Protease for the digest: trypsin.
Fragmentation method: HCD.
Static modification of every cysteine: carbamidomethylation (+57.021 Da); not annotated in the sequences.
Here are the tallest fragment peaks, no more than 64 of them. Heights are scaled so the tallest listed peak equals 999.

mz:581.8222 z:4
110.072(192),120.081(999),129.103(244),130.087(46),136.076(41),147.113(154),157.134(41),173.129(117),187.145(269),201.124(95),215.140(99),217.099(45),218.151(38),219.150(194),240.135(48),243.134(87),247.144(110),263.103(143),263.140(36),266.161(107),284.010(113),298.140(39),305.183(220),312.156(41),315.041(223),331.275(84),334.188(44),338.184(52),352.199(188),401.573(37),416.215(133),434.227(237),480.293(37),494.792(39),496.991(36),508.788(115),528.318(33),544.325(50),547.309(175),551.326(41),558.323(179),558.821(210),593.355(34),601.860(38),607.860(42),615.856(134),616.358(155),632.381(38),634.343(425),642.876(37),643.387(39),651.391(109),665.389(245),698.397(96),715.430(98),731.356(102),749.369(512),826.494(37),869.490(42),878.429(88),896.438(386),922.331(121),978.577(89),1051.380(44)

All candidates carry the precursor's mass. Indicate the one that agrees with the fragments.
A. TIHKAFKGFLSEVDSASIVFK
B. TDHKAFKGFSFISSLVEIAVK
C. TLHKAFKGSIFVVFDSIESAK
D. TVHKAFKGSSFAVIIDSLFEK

It's C: TLHKAFKGSIFVVFDSIESAK.

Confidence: confident, 99%
Marked peaks: immonium H = 110.072 | immonium F = 120.081 | y1-H2O = 129.103 | y1-NH3 = 130.087 | y1 = 147.113 | a2 = 187.145 | y2-NH3 = 201.124 | b2 = 215.140 | y2 = 218.151 | internal FV-CO = 219.150 | internal IE = 243.134 | internal FV = 247.144 | internal FD = 263.103 | internal HK = 266.161 | y3 = 305.183 | b3-H2O = 334.188 | b3 = 352.199 | y4-H2O = 416.215 | y4 = 434.227 | b4 = 480.293 | y5 = 547.309 | b5 = 551.326 | b11++ = 615.856 | b11++ isotope = 616.358 | y6 = 634.343 | b12++ = 665.389 | b6 = 698.397 | y7-H2O = 731.356 | y7 = 749.369 | b7 = 826.494 | y8-H2O = 878.429 | y8 = 896.438